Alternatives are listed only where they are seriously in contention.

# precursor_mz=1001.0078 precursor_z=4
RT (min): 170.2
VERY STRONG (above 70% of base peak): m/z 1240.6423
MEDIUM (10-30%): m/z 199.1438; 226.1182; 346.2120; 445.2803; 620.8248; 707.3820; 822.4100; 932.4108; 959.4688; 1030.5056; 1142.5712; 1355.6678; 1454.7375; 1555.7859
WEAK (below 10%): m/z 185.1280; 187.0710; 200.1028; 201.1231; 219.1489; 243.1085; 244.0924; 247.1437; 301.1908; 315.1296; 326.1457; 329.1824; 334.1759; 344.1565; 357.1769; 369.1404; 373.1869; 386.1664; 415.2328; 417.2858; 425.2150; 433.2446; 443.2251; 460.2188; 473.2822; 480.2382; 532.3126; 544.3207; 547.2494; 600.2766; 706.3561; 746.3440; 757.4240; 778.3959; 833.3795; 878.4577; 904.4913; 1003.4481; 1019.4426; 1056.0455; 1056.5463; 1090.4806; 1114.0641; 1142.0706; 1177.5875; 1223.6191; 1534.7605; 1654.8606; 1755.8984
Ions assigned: {"y4+": 473.2822, "y5+": 544.3207, "y6+": 707.3820, "y7+": 822.4100, "y8+": 959.4688, "y8++": 480.2382, "y9+": 1030.5056, "y11+": 1240.6423, "y11++": 620.8248, "y12+": 1355.6678, "y13+": 1454.7375, "y14+": 1555.7859, "y14++": 778.3959, "y15+": 1654.8606, "y16+": 1755.8984, "y16++": 878.4577, "y20++": 1056.0455, "y22++": 1142.0706, "y23++": 1177.5875, "b2+": 199.1438, "b3+": 346.2120, "b4+": 445.2803, "b5+": 532.3126, "b7+": 757.4240, "b8+": 904.4913, "b15+": 1534.7605, "y11-NH3+": 1223.6191, "a4+": 417.2858, "int(AI)": 185.1280, "int(AD)": 187.0710, "int(AQ)": 200.1028, "int(TV)": 201.1231, "int(VF-CO)": 219.1489, "int(PQ)": 226.1182, "int(GGQ)": 243.1085, "int(AGD)": 244.0924, "int(VF)": 247.1437, "int(QAD)": 315.1296, "int(QTV)": 329.1824, "int(FVS)": 334.1759, "int(GGQT)": 344.1565, "int(IAGD)": 357.1769, "int(PQF)": 373.1869, "int(AQAD)": 386.1664, "int(VFVS)": 433.2446, "int(SPQF)": 460.2188, "int(PQFSS)": 547.2494, "y20++ isotope": 1056.5463, "y22++ isotope": 1142.5712}
Peptide candidates:
  VVFVSPQFSSAQADAIAGDIGGQTVTVDPLAHDYAANLR (prob. 99%)
Modifications: none; Molecular formula: C177H274N48O58; Theoretical neutral mass: 3999.9967 Da; Precursor mass error: +1.4 ppm; Intensity explained: 87%; Bond coverage: 22 of 38; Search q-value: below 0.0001

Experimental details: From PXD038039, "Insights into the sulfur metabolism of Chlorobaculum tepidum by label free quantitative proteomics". The sample was sourced from Chlorobaculum tepidum TLS. Recorded for this sample: material: whole cell lysate; time: 40 hours post incubation. Protease used: trypsin. The data were collected using HCD fragmentation.